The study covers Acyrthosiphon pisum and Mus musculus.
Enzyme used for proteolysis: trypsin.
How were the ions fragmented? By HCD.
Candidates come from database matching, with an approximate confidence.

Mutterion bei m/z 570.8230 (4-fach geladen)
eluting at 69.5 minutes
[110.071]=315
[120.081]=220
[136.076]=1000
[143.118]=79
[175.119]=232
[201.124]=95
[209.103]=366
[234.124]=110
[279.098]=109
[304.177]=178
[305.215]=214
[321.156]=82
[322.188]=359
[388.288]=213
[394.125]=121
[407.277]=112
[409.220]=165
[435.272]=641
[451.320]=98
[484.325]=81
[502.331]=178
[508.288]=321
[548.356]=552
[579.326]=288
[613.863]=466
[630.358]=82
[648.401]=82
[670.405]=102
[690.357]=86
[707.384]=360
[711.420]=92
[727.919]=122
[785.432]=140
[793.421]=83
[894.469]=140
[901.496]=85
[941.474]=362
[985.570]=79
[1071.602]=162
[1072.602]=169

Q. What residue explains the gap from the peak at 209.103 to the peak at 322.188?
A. The observed gap, 113.085, agrees with the residue mass of leucine or isoleucine (L/I), 113.084.

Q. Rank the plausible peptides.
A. HALIIYDDLSK(tmtpro)QAVAYR
Confidence: confident

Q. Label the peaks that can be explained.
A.
- 136.08: imm Y
- 435.27: b4+
- 548.36: b5+
- 613.86: y8++
- 209.10: b2+
- 941.47: b8+
- 707.38: y6+
- 322.19: b3+
- 508.29: y4+
- 110.07: imm H
- 579.33: y5+
- 175.12: y1+
- 305.22: intact tag
- 304.18: b3-H2O+
- 409.22: y3+
- 785.43: y11++
- 727.92: y10++
- 394.13: int(YDD)
- 407.28: a4+
- 279.10: int(YD)
- 670.41: y9++
- 201.12: int(LS)
- 711.42: b6+
- 690.36: y6-NH3+
- 321.16: y2-NH3+
- 648.40: int(SK(tmtpro)Q)

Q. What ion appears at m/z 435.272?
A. m/z 435.272 is assigned as b4+, that is, the first 4 residues (HALI), charge 1+.

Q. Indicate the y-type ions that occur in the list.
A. y1, y3, y4, y5, y6, y8, y9, y10 and y11.